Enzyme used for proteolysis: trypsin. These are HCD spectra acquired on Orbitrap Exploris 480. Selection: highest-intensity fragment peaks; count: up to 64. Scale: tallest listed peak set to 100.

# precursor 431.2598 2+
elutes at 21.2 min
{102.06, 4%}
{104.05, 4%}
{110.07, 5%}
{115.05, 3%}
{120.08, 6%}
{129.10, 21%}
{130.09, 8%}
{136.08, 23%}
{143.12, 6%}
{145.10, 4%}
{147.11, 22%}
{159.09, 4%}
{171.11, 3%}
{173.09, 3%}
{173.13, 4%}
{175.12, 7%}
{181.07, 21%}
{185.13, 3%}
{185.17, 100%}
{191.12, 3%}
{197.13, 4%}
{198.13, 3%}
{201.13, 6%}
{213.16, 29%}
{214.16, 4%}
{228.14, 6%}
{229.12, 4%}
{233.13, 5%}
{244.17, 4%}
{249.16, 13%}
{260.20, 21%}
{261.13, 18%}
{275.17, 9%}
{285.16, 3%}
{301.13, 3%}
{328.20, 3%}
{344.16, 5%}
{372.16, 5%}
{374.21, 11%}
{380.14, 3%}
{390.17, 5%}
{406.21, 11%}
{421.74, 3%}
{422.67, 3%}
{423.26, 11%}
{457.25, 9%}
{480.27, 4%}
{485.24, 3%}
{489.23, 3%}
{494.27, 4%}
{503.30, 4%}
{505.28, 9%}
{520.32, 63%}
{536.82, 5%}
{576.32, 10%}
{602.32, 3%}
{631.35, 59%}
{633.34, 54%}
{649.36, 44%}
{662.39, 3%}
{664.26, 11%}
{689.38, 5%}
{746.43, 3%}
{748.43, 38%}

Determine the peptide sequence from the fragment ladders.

Neutral mass 860.505 Da (precursor m/z 431.2598, 2+).

From the C-terminus, the y series, with water plus one proton (19.018) as its origin:
y1 147.11: +128.09 = K
y2 260.20: +113.09 = L/I
y3 423.26: +163.06 = Y
y4 520.32: +97.06 = P
y5 649.36: +129.04 = E
y6 748.43: +99.07 = V
The whole peptide (MH+) lies 113.08 above the last y ion, matching L/I

b series read N-terminus first; origin at a proton (1.007):
b2 213.16: +212.15 = perhaps L/I + V (order unknown)
b? 602.32: +389.16 = an unassigned stretch
The gap from the last b ion to the whole peptide (MH+, less water) is 241.18, which corresponds to perhaps K + L/I (order unknown)

The peptide that matches is LVEPYIK, with a calculated mass of 860.501 Da. These steps cannot tell L from I.

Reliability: very high
Interpreted peaks:
- 147.11: y1
- 260.20: y2
- 423.26: y3
- 520.32: y4
- 649.36: y5
- 748.43: y6
- 213.16: b2
- 602.32: b5
- 129.10: y1-18
- 130.09: y1-17
- 631.35: y5-18
- 185.17: a2
- 201.13: internal VE-28
- 229.12: internal VE
- 233.13: internal PY-28
- 261.13: internal PY
- 372.16: internal EPY-18
- 374.21: internal PYI
- 390.17: internal EPY
- 489.23: internal VEPY
- 102.06: E immonium
- 136.08: Y immonium
Likely also present: GGLGAVMGAK (2+, m/z 430.74): b2 115.05, b3 228.14, y3 275.17, b4 285.16, y4 406.21, y5 505.28, y6 576.32, y7 633.34, y8 746.43